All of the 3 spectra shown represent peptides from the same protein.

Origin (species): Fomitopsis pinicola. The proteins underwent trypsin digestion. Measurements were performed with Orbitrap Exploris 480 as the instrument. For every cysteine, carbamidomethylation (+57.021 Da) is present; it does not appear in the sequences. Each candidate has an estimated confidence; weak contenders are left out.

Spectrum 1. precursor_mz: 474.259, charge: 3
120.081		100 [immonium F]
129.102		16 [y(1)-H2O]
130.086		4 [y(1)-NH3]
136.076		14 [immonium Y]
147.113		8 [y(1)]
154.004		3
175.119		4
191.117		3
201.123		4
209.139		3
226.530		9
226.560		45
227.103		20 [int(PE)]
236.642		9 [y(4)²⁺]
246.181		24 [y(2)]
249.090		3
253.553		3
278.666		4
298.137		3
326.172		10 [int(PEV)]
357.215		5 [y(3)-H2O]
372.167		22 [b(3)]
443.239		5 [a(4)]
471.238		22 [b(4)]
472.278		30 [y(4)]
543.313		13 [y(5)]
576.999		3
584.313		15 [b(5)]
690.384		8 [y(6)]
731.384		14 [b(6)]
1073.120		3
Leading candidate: YAHVIFFAPEVK
Match probability: 99%

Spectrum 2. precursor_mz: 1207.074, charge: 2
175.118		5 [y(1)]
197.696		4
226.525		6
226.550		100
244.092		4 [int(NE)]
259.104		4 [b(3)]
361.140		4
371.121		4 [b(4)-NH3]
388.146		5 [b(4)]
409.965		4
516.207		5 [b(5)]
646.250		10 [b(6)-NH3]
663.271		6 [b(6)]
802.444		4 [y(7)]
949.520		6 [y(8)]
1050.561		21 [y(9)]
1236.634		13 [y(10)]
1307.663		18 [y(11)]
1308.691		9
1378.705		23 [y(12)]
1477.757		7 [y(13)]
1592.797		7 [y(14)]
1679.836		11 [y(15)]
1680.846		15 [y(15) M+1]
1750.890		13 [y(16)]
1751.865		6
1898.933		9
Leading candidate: SGNEQFASDVAAWTFQETGVLR
Match probability: 99%

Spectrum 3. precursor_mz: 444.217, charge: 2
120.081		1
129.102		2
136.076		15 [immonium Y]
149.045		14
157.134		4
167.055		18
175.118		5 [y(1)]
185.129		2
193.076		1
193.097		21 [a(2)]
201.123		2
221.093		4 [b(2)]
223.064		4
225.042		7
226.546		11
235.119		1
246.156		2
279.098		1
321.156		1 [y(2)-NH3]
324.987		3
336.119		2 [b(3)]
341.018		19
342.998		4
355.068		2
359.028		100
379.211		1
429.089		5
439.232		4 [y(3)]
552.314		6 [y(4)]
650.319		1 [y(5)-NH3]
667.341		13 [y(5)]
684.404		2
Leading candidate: GYDLTYR
Match probability: 95%

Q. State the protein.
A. Dolichyl-diphosphooligosaccharide--protein glycosyltransferase subunit WBP1 (FOMPIDRAFT_68212, S8ETT8, Fomitopsis schrenkii).

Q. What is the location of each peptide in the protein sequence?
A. GYDLTYR (51-57), YAHVIFFAPEVK (74-85), SGNEQFASDVAAWTFQETGVLR (259-280).

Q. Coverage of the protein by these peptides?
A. 41 of 440 residues (9%).